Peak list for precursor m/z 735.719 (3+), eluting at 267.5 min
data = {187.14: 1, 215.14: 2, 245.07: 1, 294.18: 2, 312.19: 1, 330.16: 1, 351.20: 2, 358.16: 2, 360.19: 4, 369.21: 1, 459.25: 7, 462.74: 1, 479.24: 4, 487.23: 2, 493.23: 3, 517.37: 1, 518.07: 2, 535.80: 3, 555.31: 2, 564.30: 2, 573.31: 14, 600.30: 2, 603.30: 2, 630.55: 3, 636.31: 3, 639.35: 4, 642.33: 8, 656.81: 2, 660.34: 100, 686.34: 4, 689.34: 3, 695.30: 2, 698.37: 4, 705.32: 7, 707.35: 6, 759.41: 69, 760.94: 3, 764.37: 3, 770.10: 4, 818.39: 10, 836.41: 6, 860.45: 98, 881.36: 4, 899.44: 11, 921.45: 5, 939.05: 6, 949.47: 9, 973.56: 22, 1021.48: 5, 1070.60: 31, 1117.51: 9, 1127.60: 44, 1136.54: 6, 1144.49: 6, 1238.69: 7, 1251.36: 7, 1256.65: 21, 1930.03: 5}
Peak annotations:
573.31 y5
660.34 y6 +S
759.41 y7 +V
860.45 y8 +T
1070.60 y10 +PL
535.80 y10²⁺
1127.60 y11 +G
1256.65 y12 +E
215.14 b2 +LT
479.24 b4 +YT
707.35 b6 +LD
836.41 b7 +E
642.33 y6-H2O
555.31 y11-H2O²⁺
360.19 b3-H2O
689.34 b6-H2O
818.39 b7-H2O
187.14 a2
245.07 internal DE
294.18 internal PLT-H2O
312.19 internal PLT
330.16 internal TLD
358.16 internal LDE
369.21 internal GPLT
493.23 internal YTLD
Candidate sequences:
1. LTYTLDEIEGPLTVSNGNLR, 99%
Modified residues: none | Molecular formula: C96H157N25O34 | Bonds covered: 11 of 19 | Observed mass: 2204.135 Da

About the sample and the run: The sample comes from Physcomitrium patens. Digested with trypsin. Acquired on LTQ Orbitrap Velos.